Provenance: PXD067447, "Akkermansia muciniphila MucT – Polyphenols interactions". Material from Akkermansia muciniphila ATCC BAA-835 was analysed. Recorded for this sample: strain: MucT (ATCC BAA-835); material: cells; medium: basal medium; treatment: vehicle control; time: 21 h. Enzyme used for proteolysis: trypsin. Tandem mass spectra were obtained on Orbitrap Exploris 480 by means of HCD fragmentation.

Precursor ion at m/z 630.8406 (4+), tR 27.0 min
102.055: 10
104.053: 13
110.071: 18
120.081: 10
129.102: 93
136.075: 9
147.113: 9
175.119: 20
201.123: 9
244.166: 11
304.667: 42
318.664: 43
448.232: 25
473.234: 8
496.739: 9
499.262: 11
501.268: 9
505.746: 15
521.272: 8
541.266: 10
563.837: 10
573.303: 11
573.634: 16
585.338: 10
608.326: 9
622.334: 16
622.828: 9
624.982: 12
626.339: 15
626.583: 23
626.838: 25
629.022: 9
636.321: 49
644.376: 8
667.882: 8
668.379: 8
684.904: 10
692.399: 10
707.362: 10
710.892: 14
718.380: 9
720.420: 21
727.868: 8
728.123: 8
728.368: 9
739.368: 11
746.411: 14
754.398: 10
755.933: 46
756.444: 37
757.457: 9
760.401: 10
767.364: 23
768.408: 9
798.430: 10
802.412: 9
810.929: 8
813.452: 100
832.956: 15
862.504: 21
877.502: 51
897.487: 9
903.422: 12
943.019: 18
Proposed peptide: VRGEGHMKDAAIERNVLNEIIR
Confidence in the match: very strong, 99%
PTMs: none | Precursor mass error: -2.3 ppm | Explained intensity: 56% | Backbone bonds with an ion: 12 of 21 | Protein: Cell division protein FtsA (ftsA, B2ULV3) | Position in protein: 276-297 | Taxon: Akkermansia muciniphila | Measured neutral mass: 2519.333 Da | Residues the ladder does not order: V1-G5, I12-E13, R14-V16, N18-E19
Peak identities:
102.055: 10 <E immonium>
104.053: 13 <M immonium>
110.071: 18 <H immonium>
120.081: 10 <b2-NH3 2+>
129.102: 93 <unknown>
136.075: 9 <unknown>
147.113: 9 <unknown>
175.119: 20 <y1>
201.123: 9 <unknown>
244.166: 11 <unknown>
304.667: 42 <unknown>
318.664: 43 <b6 2+>
448.232: 25 <b8 2+>
473.234: 8 <unknown>
496.739: 9 <b9-H2O 2+>
499.262: 11 <b5>
501.268: 9 <unknown>
505.746: 15 <b9 2+>
521.272: 8 <unknown>
541.266: 10 <b10 2+>
563.837: 10 <y9 2+>
573.303: 11 <unknown>
573.634: 16 <unknown>
585.338: 10 <y15 3+>
608.326: 9 <a6>
622.334: 16 <unknown>
622.828: 9 <unknown>
624.982: 12 <unknown>
626.339: 15 <b17 3+>
626.583: 23 <precursor-NH3 4+>
626.838: 25 <precursor-NH3 4+ M+1>
629.022: 9 <y16 3+>
636.321: 49 <b6>
644.376: 8 <y5>
667.882: 8 <unknown>
668.379: 8 <unknown>
684.904: 10 <y11 2+>
692.399: 10 <unknown>
707.362: 10 <b19 3+>
710.892: 14 <unknown>
718.380: 9 <unknown>
720.420: 21 <y12 2+>
727.868: 8 <unknown>
728.123: 8 <unknown>
728.368: 9 <unknown>
739.368: 11 <a7>
746.411: 14 <unknown>
754.398: 10 <unknown>
755.933: 46 <y13 2+>
756.444: 37 <unknown>
757.457: 9 <y6>
760.401: 10 <unknown>
767.364: 23 <b7>
768.408: 9 <unknown>
798.430: 10 <unknown>
802.412: 9 <unknown>
810.929: 8 <unknown>
813.452: 100 <y14 2+>
832.956: 15 <unknown>
862.504: 21 <unknown>
877.502: 51 <y15 2+>
897.487: 9 <unknown>
903.422: 12 <unknown>
943.019: 18 <y16 2+>